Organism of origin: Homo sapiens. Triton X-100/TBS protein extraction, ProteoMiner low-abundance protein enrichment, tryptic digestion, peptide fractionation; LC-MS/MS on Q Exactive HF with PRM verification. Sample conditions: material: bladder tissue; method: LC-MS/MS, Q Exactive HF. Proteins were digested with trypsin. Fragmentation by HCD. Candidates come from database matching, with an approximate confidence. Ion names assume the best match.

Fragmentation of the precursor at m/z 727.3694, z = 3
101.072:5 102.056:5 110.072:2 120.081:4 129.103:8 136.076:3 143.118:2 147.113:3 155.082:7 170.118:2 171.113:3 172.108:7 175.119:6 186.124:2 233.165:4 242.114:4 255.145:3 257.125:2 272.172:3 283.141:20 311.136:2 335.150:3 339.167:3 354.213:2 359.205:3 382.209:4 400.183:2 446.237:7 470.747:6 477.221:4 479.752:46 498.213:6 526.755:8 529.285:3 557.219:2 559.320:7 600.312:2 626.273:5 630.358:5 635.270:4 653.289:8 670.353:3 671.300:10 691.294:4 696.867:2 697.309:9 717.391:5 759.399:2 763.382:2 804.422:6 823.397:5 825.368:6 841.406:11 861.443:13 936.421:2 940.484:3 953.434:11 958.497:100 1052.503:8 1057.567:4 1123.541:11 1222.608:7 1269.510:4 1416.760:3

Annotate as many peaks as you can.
{"175.119": "y_1", "272.172": "y_2", "359.205": "y_3", "446.237": "y_4", "559.320": "y_5", "630.358": "y_6", "717.391": "y_7", "804.422": "y_8", "861.443": "y_9", "958.497": "y_10", "479.752": "y_10^2", "1057.567": "y_11", "529.285": "y_11^2", "670.353": "y_14^2", "171.113": "b_2", "841.406": "b_10", "1123.541": "b_13", "1222.608": "b_14", "255.145": "y_2-NH3", "940.484": "y_10-H2O", "470.747": "y_10-H2O^2", "823.397": "b_10-H2O", "143.118": "a_2", "155.082": "internal-PG", "242.114": "internal-GPS", "283.141": "internal-PGQ", "339.167": "internal-PGPS", "382.209": "internal-PGQV", "400.183": "internal-PGSSA", "101.072": "imm(Q)"}

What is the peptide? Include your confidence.
VAPGPSSGSTPGQVPGSSALSSPR - very high, 99%

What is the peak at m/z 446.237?
m/z 446.237 = y_4; the last 4 residues (SSPR), charge 1+.

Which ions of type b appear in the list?
b2, b10, b13 and b14.